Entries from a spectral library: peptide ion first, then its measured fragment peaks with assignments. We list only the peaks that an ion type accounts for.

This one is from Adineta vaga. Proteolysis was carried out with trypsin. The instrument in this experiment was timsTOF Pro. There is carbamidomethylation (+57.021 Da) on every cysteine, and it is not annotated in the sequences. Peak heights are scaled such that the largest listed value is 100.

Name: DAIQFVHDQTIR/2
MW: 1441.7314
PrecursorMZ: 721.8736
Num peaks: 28
300.155 15 b3
375.206 5 internal QFV
385.197 8 y6^2+
428.215 27 b4
499.299 7 y4-H2O
508.273 16 y8^2+
517.310 27 y4
558.262 5 b5-NH3
563.295 21 y9-H2O^2+
563.791 33 y9-NH3^2+
572.302 23 y9^2+
575.284 24 b5
628.842 28 y10^2+
632.338 40 y5
664.360 8 y11^2+
664.868 8 y11^2+ M+1
674.350 9 b6
712.875 6 precursor-H2O^2+
713.363 16 precursor-NH3^2+
713.869 17 precursor-NH3^2+ M+1
752.369 10 y6-NH3
769.395 100 y6
811.413 11 b7
868.465 51 y7
926.438 8 b8
998.507 5 y8-NH3
1015.532 58 y8
1143.592 28 y9
Estimated probability: 99%

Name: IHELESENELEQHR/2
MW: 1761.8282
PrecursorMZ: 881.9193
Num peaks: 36
223.156 7 a2
251.150 43 b2
267.109 6 internal HE
362.182 8 b3-H2O
380.194 75 b3
440.239 22 y3
465.282 7 a4
493.277 60 b4
509.239 26 internal HELE
569.276 51 y4
622.321 80 b5
635.782 8 y10^2+
665.339 7 y5-NH3
682.362 45 y5
692.339 17 y11^2+
709.356 13 b6
756.851 36 y12^2+
757.352 41 y12^2+ M+1
811.409 17 y6
820.383 24 b7-H2O
825.381 86 y13^2+
825.882 100 y13^2+ M+1
838.395 12 b7
872.915 50 precursor-H2O^2+
873.410 80 precursor-NH3^2+
925.453 26 y7
952.438 10 b8
953.444 11 b8 M+1
1054.505 18 y8
1081.481 16 b9
1141.522 48 y9
1270.562 32 y10
1383.649 22 y11
1384.654 28 y11 M+1
1512.697 32 y12
1513.695 39 y12 M+1
Estimated probability: 99%